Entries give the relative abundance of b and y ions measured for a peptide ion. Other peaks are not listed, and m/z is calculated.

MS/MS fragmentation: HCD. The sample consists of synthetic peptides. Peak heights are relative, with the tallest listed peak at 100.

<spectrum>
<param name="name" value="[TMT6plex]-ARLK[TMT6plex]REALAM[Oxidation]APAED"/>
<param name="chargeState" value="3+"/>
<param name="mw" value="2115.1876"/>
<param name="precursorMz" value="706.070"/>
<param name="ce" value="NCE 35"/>
<mz>134.045 263.087 334.124 431.177 457.308 502.214 606.901 734.480 807.998 843.516 927.561 992.082</mz>
<rel>36 27 16 100 19 14 17 37 58 56 41 14</rel>
<ion>"y1" "y2" "y3" "y4" "b2" "y5" "b6^2" "b9^2" "b10^2" "b11^2" "b13^2" "b14^2"</ion>
</spectrum>

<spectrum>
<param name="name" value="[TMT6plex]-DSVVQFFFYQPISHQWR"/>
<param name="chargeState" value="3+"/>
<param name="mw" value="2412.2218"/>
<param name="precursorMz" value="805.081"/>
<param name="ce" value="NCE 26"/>
<mz>462.246 531.298 607.807 626.316 630.366 681.341 713.348 758.425 905.493 923.485 1051.543 1052.561 1199.630 1214.607 1361.675 1362.693 1490.752</mz>
<rel>37 5 5 5 11 5 16 32 37 100 21 37 21 16 11 16 11</rel>
<ion>"y7^2" "b3" "y9^2" "y4" "b4" "y10^2" "y5" "b5" "b6" "y7" "y8" "b7" "b8" "y9" "y10" "b9" "b10"</ion>
</spectrum>

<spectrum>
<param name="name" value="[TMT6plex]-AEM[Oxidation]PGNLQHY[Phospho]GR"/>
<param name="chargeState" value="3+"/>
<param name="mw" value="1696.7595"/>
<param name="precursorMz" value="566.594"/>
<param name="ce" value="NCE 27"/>
<mz>175.119 232.140 301.207 306.618 370.647 427.189 430.250 475.170 484.211 561.248 577.285 612.229 634.766 731.360 733.820 740.288 762.331 845.402 853.372 958.487 967.415 1024.436 1086.545</mz>
<rel>2 3 1 16 5 15 6 13 6 100 33 31 1 4 3 5 2 11 6 4 3 1 3</rel>
<ion>"y1" "y2" "b1" "y4^2" "y5^2" "y6^2" "b2" "y3" "y7^2" "y9^2" "b3" "y4" "y10^2" "b5" "b10^2" "y5" "b11^2" "b6" "y6" "b7" "y7" "y8" "b8"</ion>
</spectrum>

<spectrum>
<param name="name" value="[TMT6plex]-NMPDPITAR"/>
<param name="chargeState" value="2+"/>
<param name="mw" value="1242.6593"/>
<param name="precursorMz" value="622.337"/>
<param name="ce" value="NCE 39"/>
<mz>175.119 246.156 344.213 347.204 475.254 557.341 572.306 687.333 769.420 784.386 897.470 900.461 998.518</mz>
<rel>17 2 23 2 20 100 1 57 5 2 2 2 1</rel>
<ion>"y1" "y2" "b1" "y3" "b2" "y5" "b3" "b4" "y7" "b5" "b6" "y8" "b7"</ion>
</spectrum>

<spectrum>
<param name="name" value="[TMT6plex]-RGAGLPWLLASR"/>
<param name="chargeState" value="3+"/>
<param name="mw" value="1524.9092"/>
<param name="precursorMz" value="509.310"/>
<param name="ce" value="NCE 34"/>
<mz>175.119 193.639 222.150 223.640 257.669 262.151 286.179 333.188 342.721 386.271 391.248 421.748 446.272 484.287 540.829 559.356 571.351 597.371 632.890 676.406 684.435 745.436 842.488 967.568 1080.652</mz>
<rel>28 4 3 2 2 8 28 40 56 2 100 63 84 75 51 60 7 16 8 3 25 25 20 7 2</rel>
<ion>"y1" "b1^2" "b2^2" "y4^2" "b3^2" "y2" "b4^2" "y3" "b5^2" "b1" "b6^2" "y7^2" "y4" "b7^2" "b8^2" "y5" "b4" "b9^2" "b10^2" "b11^2" "b5" "y6" "y7" "b7" "b8"</ion>
</spectrum>

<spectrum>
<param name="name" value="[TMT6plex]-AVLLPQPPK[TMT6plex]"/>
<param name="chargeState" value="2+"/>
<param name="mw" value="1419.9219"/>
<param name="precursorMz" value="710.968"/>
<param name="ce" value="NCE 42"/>
<mz>301.207 376.276 400.276 473.328 513.360 570.381 626.444 698.440 723.497 795.493 851.555 908.577</mz>
<rel>58 72 98 40 97 100 39 2 1 10 4 2</rel>
<ion>"b1" "y1" "b2" "y2" "b3" "y3" "b4" "y4" "b5" "y5" "b6" "y6"</ion>
</spectrum>

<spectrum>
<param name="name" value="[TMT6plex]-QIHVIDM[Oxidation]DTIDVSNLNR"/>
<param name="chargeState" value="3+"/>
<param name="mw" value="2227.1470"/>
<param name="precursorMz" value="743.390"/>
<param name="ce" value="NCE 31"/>
<mz>175.119 289.162 304.690 354.224 358.229 402.246 410.766 468.279 471.313 516.289 541.797 599.310 603.321 608.372 649.834 702.389 706.376 707.440 763.890 813.424 817.416 820.524 930.500 935.551 1031.548 1082.587 1146.575 1293.610 1408.637 1521.721</mz>
<rel>4 7 100 71 7 2 16 61 24 9 19 52 39 49 33 42 6 29 32 5 80 16 42 9 27 1 19 7 18 7</rel>
<ion>"y1" "y2" "b3^2" "b4^2" "b1" "y3" "b5^2" "b6^2" "b2" "y4" "b7^2" "b8^2" "y5" "b3" "b9^2" "y6" "b10^2" "b4" "b11^2" "b12^2" "y7" "b5" "y8" "b6" "y9" "b7" "y10" "y11" "y12" "y13"</ion>
</spectrum>

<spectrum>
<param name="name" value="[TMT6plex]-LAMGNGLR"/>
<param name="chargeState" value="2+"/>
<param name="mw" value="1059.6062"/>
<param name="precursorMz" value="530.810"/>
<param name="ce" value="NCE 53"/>
<mz>175.119 288.203 324.168 343.254 345.224 414.291 516.289 545.332 602.353 647.329 716.396 718.366 773.418</mz>
<rel>100 5 4 85 7 94 7 32 43 6 18 5 6</rel>
<ion>"y1" "y2" "y6^2" "b1" "y3" "b2" "y5" "b3" "b4" "y6" "b5" "y7" "b6"</ion>
</spectrum>

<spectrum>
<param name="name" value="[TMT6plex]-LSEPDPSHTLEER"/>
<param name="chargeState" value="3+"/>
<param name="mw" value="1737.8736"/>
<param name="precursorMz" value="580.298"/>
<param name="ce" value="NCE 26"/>
<mz>175.119 304.162 343.254 392.701 430.286 433.204 436.217 484.743 546.288 546.780 559.329 590.783 597.304 647.336 653.846 718.367 771.409 782.888 784.395 871.427 955.493 968.480</mz>
<rel>6 16 3 24 2 3 5 98 10 6 32 15 6 26 1 9 100 2 11 7 10 8</rel>
<ion>"y1" "y2" "b1" "y6^2" "b2" "y3" "y7^2" "y8^2" "y4" "b8^2" "b3" "y10^2" "b9^2" "y5" "b10^2" "b11^2" "b5" "b12^2" "y6" "y7" "b7" "y8"</ion>
</spectrum>

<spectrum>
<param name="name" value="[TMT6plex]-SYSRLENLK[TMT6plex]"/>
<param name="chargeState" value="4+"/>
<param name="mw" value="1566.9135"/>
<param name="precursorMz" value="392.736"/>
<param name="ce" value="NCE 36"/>
<mz>362.203 376.276 418.745 480.266 483.266 489.360 540.288 544.835 567.298 603.403</mz>
<rel>17 100 3 12 35 7 65 8 2 1</rel>
<ion>"b4^2" "y1" "b5^2" "b2" "b6^2" "y2" "b7^2" "y7^2" "b3" "y3"</ion>
</spectrum>

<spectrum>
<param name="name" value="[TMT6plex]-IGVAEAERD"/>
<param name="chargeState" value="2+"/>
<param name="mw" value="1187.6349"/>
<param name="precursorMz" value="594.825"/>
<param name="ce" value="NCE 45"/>
<mz>134.045 290.146 343.254 400.276 490.226 499.344 570.381 690.305 699.424 770.461 846.395 899.504</mz>
<rel>14 67 52 76 56 100 90 8 93 29 51 18</rel>
<ion>"y1" "y2" "b1" "b2" "y4" "b3" "b4" "y6" "b5" "b6" "y8" "b7"</ion>
</spectrum>

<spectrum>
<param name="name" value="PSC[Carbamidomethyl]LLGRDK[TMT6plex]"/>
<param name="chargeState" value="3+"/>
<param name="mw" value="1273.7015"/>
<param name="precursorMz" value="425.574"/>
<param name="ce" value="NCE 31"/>
<mz>185.092 345.123 352.716 376.276 409.258 465.800 491.303 545.816 589.332</mz>
<rel>4 2 4 8 7 10 6 32 100</rel>
<ion>"b2" "b3" "y4^2" "y1" "y5^2" "y6^2" "y2" "y7^2" "y8^2"</ion>
</spectrum>